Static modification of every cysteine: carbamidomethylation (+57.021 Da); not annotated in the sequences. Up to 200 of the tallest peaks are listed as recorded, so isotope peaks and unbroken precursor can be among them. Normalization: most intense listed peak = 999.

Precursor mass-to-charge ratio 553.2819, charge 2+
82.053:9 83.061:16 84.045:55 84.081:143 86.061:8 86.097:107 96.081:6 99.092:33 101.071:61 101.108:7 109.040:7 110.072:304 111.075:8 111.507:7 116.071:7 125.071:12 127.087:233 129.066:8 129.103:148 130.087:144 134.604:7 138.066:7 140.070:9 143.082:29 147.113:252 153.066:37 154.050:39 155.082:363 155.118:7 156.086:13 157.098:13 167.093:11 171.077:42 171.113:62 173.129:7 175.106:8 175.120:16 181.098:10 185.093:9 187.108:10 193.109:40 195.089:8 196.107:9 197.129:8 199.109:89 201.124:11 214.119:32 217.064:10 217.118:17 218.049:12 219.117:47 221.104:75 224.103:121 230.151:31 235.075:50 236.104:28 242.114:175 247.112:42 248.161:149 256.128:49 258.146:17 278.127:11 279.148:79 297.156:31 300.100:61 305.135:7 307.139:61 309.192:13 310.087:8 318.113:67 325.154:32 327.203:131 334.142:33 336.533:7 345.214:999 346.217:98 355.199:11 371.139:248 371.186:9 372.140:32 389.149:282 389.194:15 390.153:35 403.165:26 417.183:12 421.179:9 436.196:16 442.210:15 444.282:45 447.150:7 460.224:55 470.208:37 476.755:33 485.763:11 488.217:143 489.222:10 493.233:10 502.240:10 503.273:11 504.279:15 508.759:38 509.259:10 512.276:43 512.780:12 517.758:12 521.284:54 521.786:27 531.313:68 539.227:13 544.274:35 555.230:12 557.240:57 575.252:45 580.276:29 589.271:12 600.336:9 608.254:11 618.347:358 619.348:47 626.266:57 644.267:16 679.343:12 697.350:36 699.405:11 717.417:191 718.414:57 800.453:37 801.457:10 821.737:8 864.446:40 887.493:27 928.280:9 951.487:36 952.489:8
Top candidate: (ac)-AGSMVSSVPTK - confident
Mods: acetylation on the N-terminus
Chemical formula: C46H80N12O17S
Calculated mass: 1104.5485 Da
Cleavages seen: 8 of 10
Observed mass: 1104.549 Da
Order not shown by the fragments: A1-G2, S3-M4
Matched peaks: 147.113 is y1 +K; 248.161 is y2 +T; 345.214 is y3 +P; 444.282 is y4 +V; 531.313 is y5 +S; 618.347 is y6 +S; 717.417 is y7 +V; 171.077 is b2 +(ac)-AG; 389.149 is b4 +SM; 488.217 is b5 +V; 575.252 is b6 +S; 129.103 is y1-H2O; 130.087 is y1-NH3; 230.151 is y2-H2O; 327.203 is y3-H2O; 600.336 is y6-H2O; 699.405 is y7-H2O; 153.066 is b2-H2O; 371.139 is b4-H2O; 470.208 is b5-H2O; 557.240 is b6-H2O; 644.267 is b7-H2O; 86.061 is a1; 143.082 is a2; 460.224 is a5; 544.274 is parent-H2O 2+; 171.113 is int(PT-CO); 181.098 is int(PT-H2O); 187.108 is int(VS); 197.129 is int(VP); 199.109 is int(PT); 84.081 is Imm-K-NH3; 101.108 is Imm-K; 346.217 is y3 isotope; 372.140 is b4-H2O isotope; 390.153 is b4 isotope; 489.222 is b5 isotope; 619.348 is y6 isotope; 718.414 is y7 isotope

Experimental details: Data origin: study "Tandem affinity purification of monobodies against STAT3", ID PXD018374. The sample comes from Homo sapiens. Analysis was carried out on Q Exactive.